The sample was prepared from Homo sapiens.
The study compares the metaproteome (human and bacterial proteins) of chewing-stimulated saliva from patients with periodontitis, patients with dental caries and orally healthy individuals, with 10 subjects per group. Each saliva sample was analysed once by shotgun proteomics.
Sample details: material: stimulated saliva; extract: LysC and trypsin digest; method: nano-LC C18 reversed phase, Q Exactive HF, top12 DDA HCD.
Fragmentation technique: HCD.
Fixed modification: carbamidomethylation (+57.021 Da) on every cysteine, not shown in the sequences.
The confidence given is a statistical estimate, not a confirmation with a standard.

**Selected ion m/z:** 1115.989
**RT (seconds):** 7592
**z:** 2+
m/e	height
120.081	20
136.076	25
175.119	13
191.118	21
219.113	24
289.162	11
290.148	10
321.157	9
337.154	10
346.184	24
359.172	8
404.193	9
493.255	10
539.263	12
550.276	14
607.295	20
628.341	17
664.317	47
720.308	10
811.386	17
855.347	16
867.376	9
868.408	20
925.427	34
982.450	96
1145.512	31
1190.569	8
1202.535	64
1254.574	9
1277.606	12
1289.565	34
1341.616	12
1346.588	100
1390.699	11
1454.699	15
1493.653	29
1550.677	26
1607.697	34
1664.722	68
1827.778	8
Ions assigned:
* 175.12 = y_1
* 289.16 = y_3
* 346.18 = y_4
* 493.26 = y_5
* 550.28 = y_6
* 607.30 = y_7
* 664.32 = y_8
* 811.39 = y_9
* 868.41 = y_10
* 925.43 = y_11
* 982.45 = y_12
* 1145.51 = y_13
* 1202.54 = y_14
* 1289.57 = y_15
* 1346.59 = y_16
* 1493.65 = y_17
* 1550.68 = y_18
* 1607.70 = y_19
* 1664.72 = y_20
* 1827.78 = y_21
* 219.11 = b_2
* 290.15 = b_3
* 404.19 = b_5
* 720.31 = b_9-H2O
* 867.38 = b_10-H2O
* 191.12 = a_2
* 120.08 = imm(F)
* 136.08 = imm(Y)
Sequence: AFAGGYGGGFGSGYGGGFGGGFGGGR [0.99]
Modified residues: none | Formula: C101H131N29O30 | Theoretical neutral mass: 2229.9617 Da | Intensity explained: 86% | From protein: Keratin, type II cytoskeletal 3 (KRT3, P12035) | Precursor neutral mass: 2229.963 Da